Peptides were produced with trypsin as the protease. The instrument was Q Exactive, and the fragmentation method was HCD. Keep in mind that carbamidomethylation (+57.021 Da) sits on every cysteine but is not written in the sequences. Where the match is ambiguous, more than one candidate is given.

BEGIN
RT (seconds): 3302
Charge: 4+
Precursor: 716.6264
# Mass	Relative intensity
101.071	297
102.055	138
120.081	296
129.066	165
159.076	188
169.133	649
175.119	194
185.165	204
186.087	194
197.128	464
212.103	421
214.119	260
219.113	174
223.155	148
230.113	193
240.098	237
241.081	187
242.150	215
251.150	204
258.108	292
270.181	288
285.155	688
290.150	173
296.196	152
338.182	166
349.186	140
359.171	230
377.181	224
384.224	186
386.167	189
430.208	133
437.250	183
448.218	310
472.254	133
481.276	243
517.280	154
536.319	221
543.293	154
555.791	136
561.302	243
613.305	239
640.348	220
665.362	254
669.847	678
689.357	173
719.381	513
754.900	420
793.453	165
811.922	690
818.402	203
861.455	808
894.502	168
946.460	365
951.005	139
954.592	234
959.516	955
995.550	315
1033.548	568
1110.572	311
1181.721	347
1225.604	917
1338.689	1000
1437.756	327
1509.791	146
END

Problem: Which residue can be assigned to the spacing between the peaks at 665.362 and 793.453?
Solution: The separation is 128.091, consistent with lysine (K) at residue mass 128.095.

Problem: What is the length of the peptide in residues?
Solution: 26 amino acid residues.

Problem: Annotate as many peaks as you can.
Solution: 175.119 y1, 338.182 y2, 437.250 y3, 536.319 y4, 665.362 y5, 793.453 y6, 894.502 y7, 995.550 y8, 1110.572 y9, 555.791 y9^2+, 1225.604 y10, 613.305 y10^2+, 1338.689 y11, 669.847 y11^2+, 1437.756 y12, 719.381 y12^2+, 754.900 y13^2+, 811.922 y14^2+, 861.455 y15^2+, 959.516 y17^2+, 159.076 b2, 230.113 b3, 377.181 b4, 448.218 b5, 561.302 b6, 689.357 b7, 818.402 b8, 946.460 b9, 951.005 y17-17^2+, 212.103 b3-18, 359.171 b4-18, 430.208 b5-18, 543.293 b6-18, 349.186 a4, 169.133 internal-PV-28, 186.087 internal-NA, 197.128 internal-PV, 214.119 internal-VN, 219.113 internal-AF, 240.098 internal-QE-18, 242.150 internal-LQ, 258.108 internal-QE, 285.155 internal-VNA, 290.150 internal-AFA, 296.196 internal-PVV, 384.224 internal-VVNA, 386.167 internal-QEQ, 481.276 internal-PVVNA, 101.071 Q immonium, 102.055 E immonium, 120.081 F immonium

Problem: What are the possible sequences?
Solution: {"ASAFALQEQPVVNAVIDDTTKEVVYR": "confident"}

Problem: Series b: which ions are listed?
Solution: b2, b3, b4, b5, b6, b7, b8 and b9.